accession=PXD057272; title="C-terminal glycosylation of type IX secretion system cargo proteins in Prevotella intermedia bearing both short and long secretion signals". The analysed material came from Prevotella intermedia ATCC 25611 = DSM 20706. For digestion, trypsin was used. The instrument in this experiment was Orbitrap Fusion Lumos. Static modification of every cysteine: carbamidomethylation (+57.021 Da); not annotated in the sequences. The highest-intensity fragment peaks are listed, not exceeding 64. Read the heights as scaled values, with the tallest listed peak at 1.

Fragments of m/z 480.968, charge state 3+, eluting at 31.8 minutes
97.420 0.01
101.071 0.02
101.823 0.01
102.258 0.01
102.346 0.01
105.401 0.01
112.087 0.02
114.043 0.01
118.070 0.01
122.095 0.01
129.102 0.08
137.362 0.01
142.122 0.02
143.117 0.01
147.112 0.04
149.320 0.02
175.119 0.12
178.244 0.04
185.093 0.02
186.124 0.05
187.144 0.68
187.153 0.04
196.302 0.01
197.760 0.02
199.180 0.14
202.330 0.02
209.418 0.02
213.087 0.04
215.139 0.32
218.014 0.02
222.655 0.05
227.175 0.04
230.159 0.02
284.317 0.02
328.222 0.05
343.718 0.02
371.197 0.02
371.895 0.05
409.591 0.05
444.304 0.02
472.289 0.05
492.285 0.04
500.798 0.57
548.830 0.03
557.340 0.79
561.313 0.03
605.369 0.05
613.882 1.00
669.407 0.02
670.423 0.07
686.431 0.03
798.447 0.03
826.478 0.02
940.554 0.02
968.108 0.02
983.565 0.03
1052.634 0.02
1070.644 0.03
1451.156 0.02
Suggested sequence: TLIIGKELEIRR, high
Modifications: none | Monoisotopic mass: 1439.8824 Da | Explained intensity: 86% | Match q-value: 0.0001 | Precursor neutral mass: 1439.882 Da | Stretches of unproven order: K6-E7, L8-E9, I10-R11
What each peak is:
112.087,imm. R-NH3
175.119,y1
186.124,int(GK)
187.144,a2
199.180,int(LI-CO)
215.139,b2
222.655,y3(2+)
227.175,int(LI)
328.222,b3
343.718,y5(2+)
371.895,y9(3+)
409.591,y10(3+)
444.304,y3
472.289,y7(2+)
492.285,y8-NH3(2+)
500.798,y8(2+)
548.830,y9-NH3(2+)
557.340,y9(2+)
605.369,y10-NH3(2+)
613.882,y10(2+)
669.407,y5-NH3
670.423,y11(2+)
686.431,y5
798.447,y6-NH3
983.565,y8-NH3